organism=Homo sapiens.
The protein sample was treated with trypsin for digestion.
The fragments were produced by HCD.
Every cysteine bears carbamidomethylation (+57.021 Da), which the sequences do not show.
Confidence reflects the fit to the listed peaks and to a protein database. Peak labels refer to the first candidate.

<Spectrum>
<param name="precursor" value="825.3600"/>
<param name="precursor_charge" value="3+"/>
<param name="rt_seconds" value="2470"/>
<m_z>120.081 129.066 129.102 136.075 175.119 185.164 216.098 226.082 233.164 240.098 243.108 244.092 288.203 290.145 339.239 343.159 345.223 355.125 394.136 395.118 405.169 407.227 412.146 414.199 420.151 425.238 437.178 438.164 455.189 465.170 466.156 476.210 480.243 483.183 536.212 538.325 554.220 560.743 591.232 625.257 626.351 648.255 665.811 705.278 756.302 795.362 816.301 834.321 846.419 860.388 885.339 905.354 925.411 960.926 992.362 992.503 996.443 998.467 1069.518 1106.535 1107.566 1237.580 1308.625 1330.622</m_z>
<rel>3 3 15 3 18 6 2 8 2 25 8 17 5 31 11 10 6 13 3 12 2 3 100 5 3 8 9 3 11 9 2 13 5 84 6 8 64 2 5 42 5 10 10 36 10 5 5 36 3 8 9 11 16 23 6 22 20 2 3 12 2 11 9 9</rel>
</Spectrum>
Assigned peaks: 129.066 = GA internal, 175.119 = y1, 216.098 = QD-CO internal, 240.098 = b2, 244.092 = QD internal, 290.145 = y2, 339.239 = PLK internal, 355.125 = b3, 394.136 = b4-H2O, 395.118 = b4-NH3, 405.169 = y3, 412.146 = b4, 455.189 = a5, 465.170 = b5-H2O, 466.156 = b5-NH3, 476.210 = y4, 483.183 = b5, 536.212 = b6-H2O, 554.220 = b6, 560.743 = y11 2+, 591.232 = y5, 625.257 = b7, 626.351 = PLKSAE internal, 648.255 = y6, 665.811 = y13 2+, 705.278 = y7, 756.302 = b8, 795.362 = y15 2+, 834.321 = y8, 885.339 = b9, 905.354 = y9, 925.411 = y17 2+, 960.926 = y18 2+, 996.443 = y19 2+, 1330.622 = y13
ID: [Gln->pyro-Glu]-QQDGAAAMEMQPLKSAEGGDADDR
Estimated probability: 0.99
Close rivals: none
PTMs: cyclisation to pyroglutamate on the N-terminus | Chemical formula: C98H156N30O41S2 | Theoretical neutral mass: 2473.0486 Da | Protein: Plasma membrane calcium-transporting ATPase 2 (ATP2B2, Q01814) | Position in protein: 350-373 | Precursor neutral mass: 2473.058 Da | Order not fixed by the main ion series: Q1-Q2, M10-Q11, P12-L13, K14-S15